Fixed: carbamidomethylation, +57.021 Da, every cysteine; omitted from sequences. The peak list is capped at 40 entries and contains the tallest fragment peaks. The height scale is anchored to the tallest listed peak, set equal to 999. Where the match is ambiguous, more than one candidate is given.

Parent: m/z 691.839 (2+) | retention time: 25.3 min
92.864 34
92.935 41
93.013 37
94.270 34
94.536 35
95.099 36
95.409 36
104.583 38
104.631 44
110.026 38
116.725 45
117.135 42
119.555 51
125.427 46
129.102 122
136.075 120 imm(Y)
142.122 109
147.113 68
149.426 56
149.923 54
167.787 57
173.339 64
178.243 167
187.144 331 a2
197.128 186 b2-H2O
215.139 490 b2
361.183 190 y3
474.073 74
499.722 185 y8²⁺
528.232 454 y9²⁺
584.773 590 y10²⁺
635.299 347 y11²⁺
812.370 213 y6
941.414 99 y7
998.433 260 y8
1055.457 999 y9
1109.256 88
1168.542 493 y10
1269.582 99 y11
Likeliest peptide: LTLGGEYCKGER (99%)
Modified residues: only the fixed ones
Matched intensity: 78%
Cleavages seen: 7 of 11
Stretches of unproven order: Y7-K9, G10-R12

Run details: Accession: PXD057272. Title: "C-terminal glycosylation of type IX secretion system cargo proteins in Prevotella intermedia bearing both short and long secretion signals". Sampled organism(s): Prevotella intermedia ATCC 25611 = DSM 20706. Sample conditions: strain: ATCC 25611; medium: brain-heart infusion and tryptic soy broth with hemin, vitamin K and cysteine; time: 24 h growth. Digest: trypsin. For these measurements the instrument was Orbitrap Fusion Lumos.